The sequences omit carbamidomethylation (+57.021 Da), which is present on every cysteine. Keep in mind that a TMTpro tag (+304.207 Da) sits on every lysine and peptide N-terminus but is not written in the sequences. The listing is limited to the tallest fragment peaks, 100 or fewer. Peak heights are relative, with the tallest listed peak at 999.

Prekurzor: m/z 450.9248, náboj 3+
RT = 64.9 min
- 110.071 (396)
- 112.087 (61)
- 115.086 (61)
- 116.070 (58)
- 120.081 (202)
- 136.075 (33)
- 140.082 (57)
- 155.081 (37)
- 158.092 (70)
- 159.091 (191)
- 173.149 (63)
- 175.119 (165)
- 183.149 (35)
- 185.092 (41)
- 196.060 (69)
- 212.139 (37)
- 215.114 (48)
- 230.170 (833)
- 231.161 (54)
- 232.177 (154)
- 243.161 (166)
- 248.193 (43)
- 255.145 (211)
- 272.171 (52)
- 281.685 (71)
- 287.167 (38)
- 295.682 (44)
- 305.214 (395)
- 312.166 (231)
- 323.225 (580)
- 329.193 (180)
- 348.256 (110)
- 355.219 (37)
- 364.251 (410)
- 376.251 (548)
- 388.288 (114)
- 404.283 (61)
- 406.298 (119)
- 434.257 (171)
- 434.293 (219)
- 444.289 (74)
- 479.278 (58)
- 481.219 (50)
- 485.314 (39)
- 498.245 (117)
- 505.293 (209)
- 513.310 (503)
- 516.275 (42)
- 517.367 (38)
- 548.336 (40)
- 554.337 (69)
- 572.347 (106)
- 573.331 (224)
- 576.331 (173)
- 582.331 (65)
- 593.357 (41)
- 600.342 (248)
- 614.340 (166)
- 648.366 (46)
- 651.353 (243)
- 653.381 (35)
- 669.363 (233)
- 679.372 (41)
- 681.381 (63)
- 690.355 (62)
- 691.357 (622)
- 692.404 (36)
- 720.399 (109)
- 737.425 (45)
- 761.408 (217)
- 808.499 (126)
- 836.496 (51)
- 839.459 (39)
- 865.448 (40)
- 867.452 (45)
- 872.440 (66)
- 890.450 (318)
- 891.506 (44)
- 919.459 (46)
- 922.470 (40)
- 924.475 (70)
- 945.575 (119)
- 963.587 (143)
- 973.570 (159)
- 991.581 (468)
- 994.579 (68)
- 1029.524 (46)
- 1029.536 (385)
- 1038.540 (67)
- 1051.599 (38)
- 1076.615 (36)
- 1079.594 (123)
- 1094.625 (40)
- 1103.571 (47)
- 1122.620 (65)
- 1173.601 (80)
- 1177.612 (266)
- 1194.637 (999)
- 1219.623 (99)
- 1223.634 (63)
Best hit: REFVWGPR
Confidence in the match: 0.99
Close rivals: n/a
Modified residues: only the fixed ones
Precursor error: -0.2 ppm
From protein: Opioid growth factor receptor (Ogfr, Q99PG2)
Location: 272-279
Observed mass: 1349.753 Da
Residues whose order the peaks leave open: none
What each peak is:
intact tag: 305.214
y7: 890.450
y3-NH3: 312.166
b2-NH3: 573.331
y6: 761.408
y2-NH3: 255.145
imm(F): 120.081
imm(W): 159.091
y3: 329.193
y5: 614.340
y1: 175.119
a4: 808.499
b6: 1079.594
y4-NH3: 498.245
b3-NH3: 720.399
b2-H2O: 572.347
y1-NH3: 158.092
y7-H2O: 872.440
imm(R-NH3): 112.087
b1++: 231.161
y2: 272.171
b4: 836.496
b3: 737.425
b2++: 295.682
b2-NH3++: 287.167
a6: 1051.599

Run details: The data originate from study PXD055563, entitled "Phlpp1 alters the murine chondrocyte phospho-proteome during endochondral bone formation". The sample comes from Mus musculus. Conditions of this sample: material: chondrocytes; extract: total protein (unenriched); fraction: 10. The peptides come from proteins digested with trypsin. Instrument for these spectra: Orbitrap Fusion Lumos.